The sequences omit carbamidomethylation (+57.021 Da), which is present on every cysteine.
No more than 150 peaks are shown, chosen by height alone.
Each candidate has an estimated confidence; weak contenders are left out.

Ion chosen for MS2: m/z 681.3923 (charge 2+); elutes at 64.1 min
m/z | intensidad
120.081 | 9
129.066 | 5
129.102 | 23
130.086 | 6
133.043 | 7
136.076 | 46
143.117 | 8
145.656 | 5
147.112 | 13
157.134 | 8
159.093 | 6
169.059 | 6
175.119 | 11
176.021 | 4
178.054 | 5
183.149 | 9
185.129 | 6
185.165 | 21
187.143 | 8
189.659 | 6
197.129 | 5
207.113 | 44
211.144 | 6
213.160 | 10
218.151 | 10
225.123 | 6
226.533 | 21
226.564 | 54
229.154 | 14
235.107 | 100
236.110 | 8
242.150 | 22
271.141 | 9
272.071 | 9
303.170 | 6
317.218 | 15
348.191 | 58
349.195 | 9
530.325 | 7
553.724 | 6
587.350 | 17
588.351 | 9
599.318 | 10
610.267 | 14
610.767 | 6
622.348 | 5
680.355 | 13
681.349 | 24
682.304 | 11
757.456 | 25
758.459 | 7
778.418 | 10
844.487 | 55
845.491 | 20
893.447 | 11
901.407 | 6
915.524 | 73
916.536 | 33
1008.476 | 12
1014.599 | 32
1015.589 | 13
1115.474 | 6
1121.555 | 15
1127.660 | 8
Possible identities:
#1 AYIVASGIGNVVAK - 99%
Molecular formula: C62H104N16O18
Calculated monoisotopic mass: 1360.7715 Da
From protein: L-serine dehydratase (sdaAA, A0ABX5QTK7)
Residues: 138-151
Matched peaks:
129.102  y1-H2O
130.086  y1-NH3
136.076  Y immonium
147.112  y1
185.165  int. IV-CO
207.113  a2
213.160  int. IV
218.151  y2
235.107  b2
236.110  b2 isotope
271.141  int. GNV
317.218  y3
348.191  b3
349.195  b3 isotope
530.325  y5
587.350  y6
588.351  y6 isotope
757.456  y8
758.459  y8 isotope
844.487  y9
845.491  y9 isotope
915.524  y10
916.536  y10 isotope
1014.599  y11

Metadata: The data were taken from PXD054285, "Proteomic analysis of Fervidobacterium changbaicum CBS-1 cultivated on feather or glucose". Sample: Fervidobacterium changbaicum. Conditions of this sample: strain: CBS-1; genome: CP026721. The enzyme used for digestion was trypsin. Instrument for these spectra: Orbitrap Exploris 480.